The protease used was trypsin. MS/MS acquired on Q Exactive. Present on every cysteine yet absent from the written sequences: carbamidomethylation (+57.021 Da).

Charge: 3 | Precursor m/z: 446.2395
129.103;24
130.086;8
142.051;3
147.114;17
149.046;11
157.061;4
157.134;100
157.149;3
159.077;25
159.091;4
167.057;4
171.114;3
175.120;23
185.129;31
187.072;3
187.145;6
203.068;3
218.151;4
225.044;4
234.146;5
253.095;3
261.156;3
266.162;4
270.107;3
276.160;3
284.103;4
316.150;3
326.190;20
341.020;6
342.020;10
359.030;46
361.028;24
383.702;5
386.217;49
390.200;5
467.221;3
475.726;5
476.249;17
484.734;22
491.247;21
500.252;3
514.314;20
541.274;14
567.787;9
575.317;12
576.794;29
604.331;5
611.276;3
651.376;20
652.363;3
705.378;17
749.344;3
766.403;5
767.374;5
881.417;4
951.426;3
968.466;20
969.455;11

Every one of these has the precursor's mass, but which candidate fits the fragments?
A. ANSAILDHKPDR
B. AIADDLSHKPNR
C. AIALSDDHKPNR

The peptide is AIALSDDHKPNR (C).

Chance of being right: 0.99
Assignments: 157.13 (a_2), 386.22 (y_3), 185.13 (b_2), 576.79 (y_10^2), 175.12 (y_1), 484.73 (y_8^2), 326.19 (y_5^2), 968.47 (y_8), 514.31 (y_4), 651.38 (y_5), 476.25 (b_9^2), 541.27 (y_9^2), 567.79 (y_10-H2O^2), 766.40 (y_6), 475.73 (y_8-H2O^2), 383.70 (y_6^2), 881.42 (y_7), 266.16 (internal HK), 951.43 (y_8-NH3), 203.07 (internal SD), 316.15 (internal LSD), 253.10 (internal DH)